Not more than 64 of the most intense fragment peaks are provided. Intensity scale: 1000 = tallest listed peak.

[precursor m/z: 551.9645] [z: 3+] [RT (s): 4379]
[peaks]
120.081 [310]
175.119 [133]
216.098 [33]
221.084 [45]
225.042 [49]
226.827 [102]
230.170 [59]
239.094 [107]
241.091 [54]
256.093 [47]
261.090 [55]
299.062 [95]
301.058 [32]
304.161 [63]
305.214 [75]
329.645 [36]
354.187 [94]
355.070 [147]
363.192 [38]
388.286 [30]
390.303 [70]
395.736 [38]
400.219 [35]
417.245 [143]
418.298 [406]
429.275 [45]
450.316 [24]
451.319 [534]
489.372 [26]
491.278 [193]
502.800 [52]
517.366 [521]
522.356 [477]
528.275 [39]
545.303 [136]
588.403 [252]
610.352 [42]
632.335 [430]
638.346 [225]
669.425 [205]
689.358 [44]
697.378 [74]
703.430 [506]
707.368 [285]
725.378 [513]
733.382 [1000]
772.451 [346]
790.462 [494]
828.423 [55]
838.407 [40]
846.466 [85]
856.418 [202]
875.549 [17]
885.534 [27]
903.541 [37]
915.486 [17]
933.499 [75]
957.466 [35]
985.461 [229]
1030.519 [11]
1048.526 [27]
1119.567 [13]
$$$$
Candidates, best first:
  (+304.21)-GEFSMEFAK(+304.21) (high)
Molecular formula: C63[13C]14H118N12[15N]4O21S; Calculated mass: 1652.8729 Da; Precursor mass error: -0.8 ppm; Explained intensity: 36%; Bond coverage: 7 of 8; Protein: Elongation factor G 2 (fusA2, Q6MP77); Residues: 669-677
Peak annotations: {"451.32": "y1", "522.36": "y2", "669.43": "y3", "491.28": "b2", "638.35": "b3", "725.38": "b4", "856.42": "b5", "985.46": "b6", "707.37": "b4-H2O", "838.41": "b5-H2O", "610.35": "a3", "697.38": "a4", "828.42": "a5", "957.47": "a6", "120.08": "imm(F)", "305.21": "tag ion"}

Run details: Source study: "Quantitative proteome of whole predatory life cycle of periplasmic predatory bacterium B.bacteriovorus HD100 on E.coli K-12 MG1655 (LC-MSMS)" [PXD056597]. Sample source (organism): Bdellovibrio bacteriovorus HD100. Sample details: strain: HD100 and K-12 MG1655; material: cell pellet; genotype: wild type; medium: Ca/HEPES buffer. Protein cleavage by trypsin. The experiment used Orbitrap Fusion Lumos as its mass spectrometer.